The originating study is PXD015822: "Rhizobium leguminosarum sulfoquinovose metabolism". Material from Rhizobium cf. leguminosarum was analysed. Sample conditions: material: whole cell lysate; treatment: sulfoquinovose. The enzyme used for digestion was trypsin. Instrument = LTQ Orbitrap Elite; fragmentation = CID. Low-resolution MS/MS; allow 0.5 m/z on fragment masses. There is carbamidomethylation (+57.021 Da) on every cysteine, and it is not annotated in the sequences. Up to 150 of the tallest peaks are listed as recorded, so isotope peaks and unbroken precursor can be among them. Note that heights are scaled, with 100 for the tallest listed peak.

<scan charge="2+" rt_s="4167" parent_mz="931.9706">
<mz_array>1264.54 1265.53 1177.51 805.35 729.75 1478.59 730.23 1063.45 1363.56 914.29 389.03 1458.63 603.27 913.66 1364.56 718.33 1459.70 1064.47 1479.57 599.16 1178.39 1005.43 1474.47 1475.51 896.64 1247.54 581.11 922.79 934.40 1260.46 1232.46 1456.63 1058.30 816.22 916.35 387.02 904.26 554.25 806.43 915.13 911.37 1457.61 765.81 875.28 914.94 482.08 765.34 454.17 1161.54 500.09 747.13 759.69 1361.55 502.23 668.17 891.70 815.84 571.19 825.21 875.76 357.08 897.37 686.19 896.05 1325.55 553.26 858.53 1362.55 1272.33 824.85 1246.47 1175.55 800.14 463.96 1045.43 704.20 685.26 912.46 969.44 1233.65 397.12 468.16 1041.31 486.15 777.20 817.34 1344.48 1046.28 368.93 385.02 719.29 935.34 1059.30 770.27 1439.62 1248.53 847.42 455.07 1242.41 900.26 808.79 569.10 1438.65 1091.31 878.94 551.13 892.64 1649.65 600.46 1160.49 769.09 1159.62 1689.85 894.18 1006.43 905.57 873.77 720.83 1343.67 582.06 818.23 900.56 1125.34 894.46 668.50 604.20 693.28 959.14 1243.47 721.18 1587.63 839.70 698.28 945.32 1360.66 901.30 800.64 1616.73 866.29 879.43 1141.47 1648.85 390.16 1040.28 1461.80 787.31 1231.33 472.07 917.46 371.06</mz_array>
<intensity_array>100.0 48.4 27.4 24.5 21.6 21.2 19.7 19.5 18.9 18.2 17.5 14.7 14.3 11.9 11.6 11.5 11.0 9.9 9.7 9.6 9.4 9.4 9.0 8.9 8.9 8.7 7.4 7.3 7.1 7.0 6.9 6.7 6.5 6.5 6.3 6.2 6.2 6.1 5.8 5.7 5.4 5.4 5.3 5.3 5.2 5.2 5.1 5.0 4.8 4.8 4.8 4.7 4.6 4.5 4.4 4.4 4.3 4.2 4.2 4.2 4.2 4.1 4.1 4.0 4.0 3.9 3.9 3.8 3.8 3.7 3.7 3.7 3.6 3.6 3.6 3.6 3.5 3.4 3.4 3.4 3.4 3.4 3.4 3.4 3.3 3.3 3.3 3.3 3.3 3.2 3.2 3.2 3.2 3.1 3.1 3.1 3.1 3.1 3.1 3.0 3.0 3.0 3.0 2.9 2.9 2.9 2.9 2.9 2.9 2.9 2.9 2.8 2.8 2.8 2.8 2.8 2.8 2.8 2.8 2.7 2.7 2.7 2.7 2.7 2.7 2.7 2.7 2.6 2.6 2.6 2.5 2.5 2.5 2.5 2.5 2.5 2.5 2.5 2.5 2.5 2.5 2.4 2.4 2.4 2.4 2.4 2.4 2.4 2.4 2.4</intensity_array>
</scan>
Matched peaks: y3 = 389.03, y4 = 502.23, y5 = 603.27, y6 = 718.33, y7 = 805.35, y8 = 934.40, y9 = 1063.45, y10 = 1177.51, y11 = 1264.54, y12 = 1363.56, y13 = 1478.59, b5 = 500.09, b6 = 599.16, b7 = 686.19, b12 = 1260.46, b13 = 1361.55, b14 = 1474.47, b15 = 1587.63, y8-H2O = 916.35, y9-H2O = 1045.43, y10-NH3 = 1160.49, y11-H2O = 1246.47, y11-NH3 = 1247.54, b5-H2O = 482.08, b7-H2O = 668.17, b9-H2O = 911.37, b12-H2O = 1242.41, b13-NH3 = 1344.48, b14-H2O = 1456.63, y3 iso1 = 390.16, y5 iso1 = 604.20, y6 iso1 = 719.29, y7 iso1 = 806.43, b9-H2O iso1 = 912.46, y8-H2O iso1 = 917.46, y8 iso1 = 935.34, y9 iso1 = 1064.47, y10 iso1 = 1178.39, y11-NH3 iso1 = 1248.53, y11 iso1 = 1265.53, b13 iso1 = 1362.55, y12 iso1 = 1364.56, b14 iso1 = 1475.51, y13 iso1 = 1479.57
Putative peptide: LTGLDVSNEESDTILTR, 0.99
Modified residues: none; Formula: C77H131N21O32; Theoretical neutral mass: 1861.9269 Da; Mass error: -0.1 ppm; Explained intensity: 51%; Bonds covered: 12 of 16; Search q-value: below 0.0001; Order taken from the database: L1-L4, T16-R17